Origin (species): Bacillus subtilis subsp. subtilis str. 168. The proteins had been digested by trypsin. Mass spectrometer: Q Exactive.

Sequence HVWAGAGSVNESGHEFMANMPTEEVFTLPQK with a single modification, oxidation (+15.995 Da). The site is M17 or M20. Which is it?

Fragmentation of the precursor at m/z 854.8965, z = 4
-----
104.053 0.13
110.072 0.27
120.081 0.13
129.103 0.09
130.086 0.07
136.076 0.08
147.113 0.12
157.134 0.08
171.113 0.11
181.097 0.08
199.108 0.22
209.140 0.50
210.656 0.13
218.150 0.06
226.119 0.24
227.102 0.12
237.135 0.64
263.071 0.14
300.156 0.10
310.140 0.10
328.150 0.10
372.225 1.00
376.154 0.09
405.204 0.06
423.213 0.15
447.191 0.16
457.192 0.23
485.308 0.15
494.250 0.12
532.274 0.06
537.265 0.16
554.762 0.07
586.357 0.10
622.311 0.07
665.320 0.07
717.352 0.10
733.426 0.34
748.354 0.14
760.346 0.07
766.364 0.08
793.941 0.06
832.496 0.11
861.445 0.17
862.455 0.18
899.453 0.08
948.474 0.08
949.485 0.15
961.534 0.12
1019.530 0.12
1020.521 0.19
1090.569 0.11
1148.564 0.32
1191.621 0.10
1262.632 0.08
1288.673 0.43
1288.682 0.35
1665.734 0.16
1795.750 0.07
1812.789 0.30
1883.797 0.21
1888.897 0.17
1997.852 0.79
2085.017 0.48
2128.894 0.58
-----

A fit to b17 at 1812.789, b18 at 1883.797 and b19 at 1997.852 is obtained with M17 and not with M20. The position is M17, as in HVWAGAGSVNESGHEFM[Oxidation]ANMPTEEVFTLPQK.

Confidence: highly likely
Alternatives: HVWAGAGSVNESGHEFMANM[Oxidation]PTEEVFTLPQK [less likely]
Identified fragments (first sequence): {"y3": 372.225, "b19": 1997.852, "b2": 237.135, "b20": 2128.894, "a2": 209.140, "y11": 1288.682, "y6": 733.426, "b17": 1812.789, "immonium H": 110.072, "PQ internal": 226.119, "PTEE internal": 457.192, "PT internal": 199.108, "b18": 1883.797, "b16": 1665.734, "b3": 423.213, "y4": 485.308, "b8-18": 748.354, "immonium M": 104.053, "immonium F": 120.081, "b4": 494.250, "y1": 147.113, "y8": 961.534, "PT-28 internal": 171.113, "y7": 832.496, "y9": 1090.569, "PTE internal": 328.150, "y5": 586.357, "PTE-18 internal": 310.140, "y10": 1191.621, "y1-18": 129.103, "b8": 766.364, "PT-18 internal": 181.097, "b6": 622.311, "b17-17": 1795.750, "b11^2": 554.762, "y1-17": 130.086, "b3-18": 405.204}